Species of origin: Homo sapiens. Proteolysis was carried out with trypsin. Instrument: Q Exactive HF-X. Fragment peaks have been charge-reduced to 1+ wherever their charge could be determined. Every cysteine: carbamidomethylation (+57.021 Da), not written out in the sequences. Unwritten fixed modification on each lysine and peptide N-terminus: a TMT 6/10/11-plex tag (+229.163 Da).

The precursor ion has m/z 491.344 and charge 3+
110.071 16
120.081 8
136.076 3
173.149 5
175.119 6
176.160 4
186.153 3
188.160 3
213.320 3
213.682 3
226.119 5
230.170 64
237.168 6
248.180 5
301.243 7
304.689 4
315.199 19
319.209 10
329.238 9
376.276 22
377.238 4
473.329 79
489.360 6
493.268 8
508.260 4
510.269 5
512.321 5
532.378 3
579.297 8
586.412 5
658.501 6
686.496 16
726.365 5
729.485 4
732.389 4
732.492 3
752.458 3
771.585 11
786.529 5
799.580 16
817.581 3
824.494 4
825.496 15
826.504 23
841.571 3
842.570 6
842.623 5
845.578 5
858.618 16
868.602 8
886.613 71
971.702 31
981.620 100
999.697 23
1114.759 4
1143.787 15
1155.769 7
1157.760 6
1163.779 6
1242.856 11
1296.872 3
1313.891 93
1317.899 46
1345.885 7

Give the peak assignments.
y2 at 473.329, b4 at 886.613, cleaved tag at 230.170, a5 at 971.702, b5 at 999.697, y1 at 376.276, a4 at 858.618, b3 at 799.580, b2 at 686.496, y6 at 1143.787, a3 at 771.585, b1 at 329.238, b4-H2O at 868.602, a1 at 301.243, y2^2+ at 237.168, a2 at 658.501, y5 at 786.529, y3 at 586.412

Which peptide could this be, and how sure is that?
#1 VKLSIPK	high

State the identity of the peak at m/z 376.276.
The signal at m/z 376.276 corresponds to y1, namely the last residue (K), charge 1+.

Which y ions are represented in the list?
y1, y2, y3, y5 and y6.

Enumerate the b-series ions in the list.
b1, b2, b3, b4 and b5.

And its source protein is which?
Serpin B5 (SERPINB5, P36952), residues 269 to 275.